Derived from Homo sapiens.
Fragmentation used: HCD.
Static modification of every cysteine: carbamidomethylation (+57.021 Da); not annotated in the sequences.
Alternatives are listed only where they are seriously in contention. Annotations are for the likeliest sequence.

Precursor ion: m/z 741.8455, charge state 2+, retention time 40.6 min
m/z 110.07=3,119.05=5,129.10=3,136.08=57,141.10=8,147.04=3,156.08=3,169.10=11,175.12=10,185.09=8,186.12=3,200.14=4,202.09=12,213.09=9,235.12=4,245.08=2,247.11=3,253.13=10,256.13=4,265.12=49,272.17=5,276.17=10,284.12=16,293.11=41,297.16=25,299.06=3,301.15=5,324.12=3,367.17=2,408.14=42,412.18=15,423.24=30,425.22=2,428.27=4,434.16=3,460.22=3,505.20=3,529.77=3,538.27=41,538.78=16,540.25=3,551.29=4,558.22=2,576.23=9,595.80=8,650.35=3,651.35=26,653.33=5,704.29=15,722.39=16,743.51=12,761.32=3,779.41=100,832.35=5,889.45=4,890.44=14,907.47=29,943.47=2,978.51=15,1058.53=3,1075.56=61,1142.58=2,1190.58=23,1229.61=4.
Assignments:
mz,ion
136.08,immonium Y
141.10,int PA-CO
169.10,int PA
175.12,y1
185.09,int DP-CO
213.09,int DP
245.08,int ED
265.12,a2
276.17,y2
284.12,int DPA
293.11,b2
297.16,int PAQ
408.14,b3
412.18,int DPAQ
423.24,y3
425.22,int PAQGA
505.20,b4
529.77,y10-NH3++
558.22,b5-H2O
576.23,b5
595.80,y11++
651.35,y5
704.29,b6
722.39,y6
761.32,b7
779.41,y7
832.35,b8
889.45,y8-H2O
890.44,y8-NH3
907.47,y8
978.51,y9
1058.53,y10-NH3
1075.56,y10
1190.58,y11
Leading candidate: YEDPAQGALDFTR
P(correct): 99%
Chemical formula: C65H95N17O23; Explained intensity: 79%; Protein: Ephrin type-A receptor 1 (EPHA1, P21709); Taxon: Homo sapiens; Residues whose order the peaks leave open: Y1-E2, L9-D10